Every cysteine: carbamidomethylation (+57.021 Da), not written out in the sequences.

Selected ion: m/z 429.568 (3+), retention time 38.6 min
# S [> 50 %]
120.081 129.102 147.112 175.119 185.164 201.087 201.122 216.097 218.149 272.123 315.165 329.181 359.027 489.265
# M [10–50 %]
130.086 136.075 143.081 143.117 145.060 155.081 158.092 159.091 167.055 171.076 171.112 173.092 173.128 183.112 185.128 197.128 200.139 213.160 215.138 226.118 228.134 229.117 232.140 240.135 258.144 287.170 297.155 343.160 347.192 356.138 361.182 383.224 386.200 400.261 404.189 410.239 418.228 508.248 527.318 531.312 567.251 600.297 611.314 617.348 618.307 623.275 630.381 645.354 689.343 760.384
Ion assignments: 218.149 y2, 129.102 y1-H2O, 489.265 y5, 185.164 a2, 201.122 y2-NH3, 216.097 internal SGA, 147.112 y1, 329.181 y3-H2O, 272.123 internal AAE, 315.165 internal SGAV, 618.307 y6, 418.228 y4, 760.384 y8, 689.343 y7, 130.086 y1-NH3, 343.160 internal AAEA, 347.192 y3, 213.160 b2, 200.139 y2-H2O, 258.144 internal LSG, 600.297 y6-H2O, 527.318 b6, 228.134 internal GAV, 240.135 internal LSG-H2O, 410.239 b5-H2O
Hits: {"VLSGAVAAEAAEAK": "99%"}
PTMs: none; Calculated mass: 1285.6878 Da; Share of listed intensity explained: 52%; Backbone bonds with an ion: 9 of 13; Order not fixed by the main ion series: V1-L2, S3-V6

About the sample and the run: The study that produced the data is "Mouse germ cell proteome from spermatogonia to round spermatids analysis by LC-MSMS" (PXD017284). The sample comes from Mus musculus. Experimental condition: material: male germ cells; fraction: fraction 1. The protease here was trypsin. Which instrument and fragmentation? Q Exactive HF and HCD.